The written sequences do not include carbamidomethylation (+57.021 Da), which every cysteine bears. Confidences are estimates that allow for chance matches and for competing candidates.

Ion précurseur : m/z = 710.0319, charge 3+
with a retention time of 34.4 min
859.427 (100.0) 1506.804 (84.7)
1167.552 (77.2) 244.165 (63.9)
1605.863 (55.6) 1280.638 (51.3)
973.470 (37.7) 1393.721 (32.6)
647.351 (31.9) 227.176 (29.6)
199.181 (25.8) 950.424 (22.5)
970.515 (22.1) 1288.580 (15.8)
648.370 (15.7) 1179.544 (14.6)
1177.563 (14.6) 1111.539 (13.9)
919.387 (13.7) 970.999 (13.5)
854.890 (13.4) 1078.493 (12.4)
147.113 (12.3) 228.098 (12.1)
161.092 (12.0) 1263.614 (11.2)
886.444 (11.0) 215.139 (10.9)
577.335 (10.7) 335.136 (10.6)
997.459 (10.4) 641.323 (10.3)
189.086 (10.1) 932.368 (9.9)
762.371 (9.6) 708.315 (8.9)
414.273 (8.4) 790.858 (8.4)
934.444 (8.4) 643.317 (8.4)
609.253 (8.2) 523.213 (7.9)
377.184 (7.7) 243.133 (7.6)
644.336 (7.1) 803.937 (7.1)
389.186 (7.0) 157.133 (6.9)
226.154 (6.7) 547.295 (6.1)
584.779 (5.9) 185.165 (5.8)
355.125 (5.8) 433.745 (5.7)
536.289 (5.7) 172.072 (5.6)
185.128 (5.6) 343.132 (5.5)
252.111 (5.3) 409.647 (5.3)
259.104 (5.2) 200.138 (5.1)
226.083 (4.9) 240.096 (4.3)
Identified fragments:
mz,ion
647.35,y(5)
762.37,y(6) +D
859.43,y(7) +P
973.47,y(8) +N
1167.55,y(10) +GH
1280.64,y(11) +I
1393.72,y(12) +I
1506.80,y(13) +I
1605.86,y(14) +V
970.52,y(17)^2+ +GNY
189.09,b(2) +TS
523.21,b(5) +GNY
1263.61,y(11)-NH3
228.10,b(3)-H2O
161.09,a(2)
172.07,internal-GN
199.18,internal-II-CO
227.18,internal-II
252.11,internal-HN
259.10,internal-SGN
335.14,internal-GNY
377.18,internal-NYV
Call: TSGNYVIIIGHNPDENKTR
Chance of being right: 0.99
Also possible: -
Formula: C91H146N28O31
Monoisotopic mass: 2127.0709 Da
Intensity explained: 59%
Bonds covered: 10 of 18
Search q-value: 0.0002
Source protein: Large ribosomal subunit protein uL2 (RPL2, A0A1D8PF08)
Residues: 129-147
Taxon: Candida albicans
Neutral mass: 2127.074 Da

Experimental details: The sample was taken from Candida albicans. The study develops mass spectrometry and bioinformatics pipelines to detect low-level amino acid misincorporation across the Candida albicans proteome. It compares a wild-type strain with an engineered strain that misincorporates leucine at high levels at CUG codons. Each lysate was split into 8 gel fractions, and the fractions were reinjected using exclusion lists. Enzyme: trypsin. Analysis was carried out on Q Exactive.